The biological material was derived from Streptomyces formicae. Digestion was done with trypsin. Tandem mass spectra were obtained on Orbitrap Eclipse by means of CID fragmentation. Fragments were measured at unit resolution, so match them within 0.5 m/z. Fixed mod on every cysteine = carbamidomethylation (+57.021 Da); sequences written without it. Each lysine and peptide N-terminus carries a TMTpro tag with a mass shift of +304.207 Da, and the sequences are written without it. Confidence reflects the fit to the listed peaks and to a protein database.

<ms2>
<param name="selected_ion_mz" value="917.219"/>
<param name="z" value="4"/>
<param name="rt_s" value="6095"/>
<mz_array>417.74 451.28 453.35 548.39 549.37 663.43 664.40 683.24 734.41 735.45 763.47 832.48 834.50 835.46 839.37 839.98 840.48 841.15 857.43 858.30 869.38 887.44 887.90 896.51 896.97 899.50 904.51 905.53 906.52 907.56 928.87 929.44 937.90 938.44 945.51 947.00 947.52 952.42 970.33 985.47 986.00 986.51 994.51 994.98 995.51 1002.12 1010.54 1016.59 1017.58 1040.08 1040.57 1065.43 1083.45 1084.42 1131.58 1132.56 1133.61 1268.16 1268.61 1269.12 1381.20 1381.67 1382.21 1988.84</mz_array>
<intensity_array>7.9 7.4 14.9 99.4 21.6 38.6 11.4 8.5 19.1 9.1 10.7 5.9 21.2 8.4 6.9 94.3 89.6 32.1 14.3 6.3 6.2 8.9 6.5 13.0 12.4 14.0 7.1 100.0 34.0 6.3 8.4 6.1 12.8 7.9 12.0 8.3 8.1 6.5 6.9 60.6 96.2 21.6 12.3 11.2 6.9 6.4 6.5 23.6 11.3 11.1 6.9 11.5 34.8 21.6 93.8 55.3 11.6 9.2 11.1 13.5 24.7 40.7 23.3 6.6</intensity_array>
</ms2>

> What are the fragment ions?
451.28 y1
548.39 y2
663.43 y3
734.41 y4
1010.54 y6
839.98 y13 2+
896.51 y14 2+
947.00 y15 2+
1040.08 y16 2+
1268.61 y20 2+
1381.67 y22 2+
763.47 b4
834.50 b5
417.74 b5 2+
905.53 b6
453.35 b6 2+
1131.58 b8
937.90 b14 2+
994.51 b15 2+
928.87 b14-H2O 2+
985.47 b15-H2O 2+
549.37 y2 M+1
664.40 y3 M+1
835.46 b5 M+1
906.52 b6 M+1
1132.56 b8 M+1

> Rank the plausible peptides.
EVTEAAPEPDDEWTLPGGTAWVYLADPK (99%)

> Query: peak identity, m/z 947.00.
The signal at m/z 947.00 is annotated y15 2+: the last 15 residues (TLPGGTAWVYLADPK), charge 2+.

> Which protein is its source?
DUF676 domain-containing protein (KY5_3666, A0A291QB45), residues 33 to 60.

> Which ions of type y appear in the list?
y1, y2, y3, y4, y6, y13, y14, y15, y16, y20 and y22.